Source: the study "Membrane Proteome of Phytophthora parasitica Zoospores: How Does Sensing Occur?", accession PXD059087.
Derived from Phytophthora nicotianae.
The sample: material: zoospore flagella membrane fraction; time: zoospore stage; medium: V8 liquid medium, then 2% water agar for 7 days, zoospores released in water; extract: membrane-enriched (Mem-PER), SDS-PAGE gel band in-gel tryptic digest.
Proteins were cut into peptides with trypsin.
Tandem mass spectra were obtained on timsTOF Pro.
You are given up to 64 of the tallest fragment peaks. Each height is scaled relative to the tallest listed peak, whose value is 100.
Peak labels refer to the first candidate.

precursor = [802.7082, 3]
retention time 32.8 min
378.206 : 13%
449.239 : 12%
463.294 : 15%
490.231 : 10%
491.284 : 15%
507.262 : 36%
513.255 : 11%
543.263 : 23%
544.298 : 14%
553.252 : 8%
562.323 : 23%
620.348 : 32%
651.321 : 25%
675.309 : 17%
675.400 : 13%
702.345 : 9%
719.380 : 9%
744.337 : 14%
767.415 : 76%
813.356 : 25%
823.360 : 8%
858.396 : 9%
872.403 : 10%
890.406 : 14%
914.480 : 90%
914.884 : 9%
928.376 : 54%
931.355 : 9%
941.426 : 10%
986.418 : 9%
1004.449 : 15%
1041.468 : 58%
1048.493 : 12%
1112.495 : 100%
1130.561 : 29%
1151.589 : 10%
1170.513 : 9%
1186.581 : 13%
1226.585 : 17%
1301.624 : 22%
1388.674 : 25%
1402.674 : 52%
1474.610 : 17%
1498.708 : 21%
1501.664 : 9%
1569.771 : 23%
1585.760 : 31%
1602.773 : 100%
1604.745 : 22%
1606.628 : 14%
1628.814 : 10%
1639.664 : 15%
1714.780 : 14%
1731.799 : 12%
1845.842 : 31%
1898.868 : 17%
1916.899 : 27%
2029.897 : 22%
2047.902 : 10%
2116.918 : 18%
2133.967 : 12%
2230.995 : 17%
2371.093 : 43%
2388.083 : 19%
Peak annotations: {"y4": 507.262, "y5 +I": 620.348, "y6 +F": 767.415, "y7 +F": 914.480, "y10 +GSQ": 1186.581, "y11 +N[+0.9840]": 1301.624, "y11(2+)": 651.321, "y12 +T": 1402.674, "y16": 1731.799, "y17 +N": 1845.842, "y18 +A": 1916.899, "y19 +M": 2047.902, "b5": 490.231, "b7 +AN": 675.309, "b10 +SGA": 890.406, "b11 +N": 1004.449, "y7-17(2+)": 449.239, "y8-17(2+)": 513.255, "y13-18": 1498.708, "y16-17": 1714.780, "y18-18": 1898.868, "y19-18": 2029.897, "y20-18": 2116.918, "y21-17": 2230.995, "b6-18": 543.263, "b8-18": 744.337, "b10-18": 872.403, "b11-18": 986.418, "b16-18": 1474.610}
Suggested sequence: GTLSMANSGANTN[+0.9840]GSQFFIC[+57.0215]TVK 0.80; or GTLSMANSGANTNGSQ[+0.9840]FFIC[+57.0215]TVK 0.15
Protein: Peptidyl-prolyl cis-trans isomerase (CyPB, D7F1I0)